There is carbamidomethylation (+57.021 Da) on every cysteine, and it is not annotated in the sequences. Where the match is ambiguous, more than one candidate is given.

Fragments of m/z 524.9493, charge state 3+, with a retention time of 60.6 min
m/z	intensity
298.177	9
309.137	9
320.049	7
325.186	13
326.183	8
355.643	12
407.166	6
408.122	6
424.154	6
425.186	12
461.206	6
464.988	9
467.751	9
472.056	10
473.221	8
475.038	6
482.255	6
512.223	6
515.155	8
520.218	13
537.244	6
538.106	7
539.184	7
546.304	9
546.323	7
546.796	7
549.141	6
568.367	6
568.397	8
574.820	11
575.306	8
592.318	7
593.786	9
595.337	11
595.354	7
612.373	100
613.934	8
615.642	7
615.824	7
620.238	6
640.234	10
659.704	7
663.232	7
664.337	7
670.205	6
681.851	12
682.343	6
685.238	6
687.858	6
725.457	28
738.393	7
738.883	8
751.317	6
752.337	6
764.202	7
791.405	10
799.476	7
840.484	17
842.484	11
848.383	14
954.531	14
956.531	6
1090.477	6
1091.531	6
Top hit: PLVDGHNDLPQVLR
ID confidence: 99%
Could also be: none in contention
PTMs: none | Elemental formula: C69H113N21O21 | Calculated mass: 1571.8420 Da | Matched intensity: 38% | Bonds covered: 8 of 13 | Neutral mass: 1571.826 Da | Specificity: one end was not made by the enzyme | Order not shown by the fragments: V3-G5, P10-Q11, V12-R14
Ion assignments: 298.177 y(5)-17^2+ | 424.154 int(DGHN) | 482.255 b(5) | 546.304 y(9)^2+ | 593.786 b(11)^2+ | 595.354 y(5)-17 | 612.373 y(5) | 681.851 y(12)^2+ | 725.457 y(6) | 738.393 y(13)^2+ | 840.484 y(7) | 848.383 b(8) | 954.531 y(8)

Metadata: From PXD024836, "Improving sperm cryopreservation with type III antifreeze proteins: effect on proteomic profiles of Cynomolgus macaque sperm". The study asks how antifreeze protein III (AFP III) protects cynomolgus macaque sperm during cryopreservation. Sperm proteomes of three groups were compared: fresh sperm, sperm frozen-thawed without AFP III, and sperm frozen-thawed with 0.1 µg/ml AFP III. Sample conditions: organism: Macaca fascicularis; material: sperm. Proteins were subjected to digestion with trypsin. For these measurements the instrument was timsTOF Pro.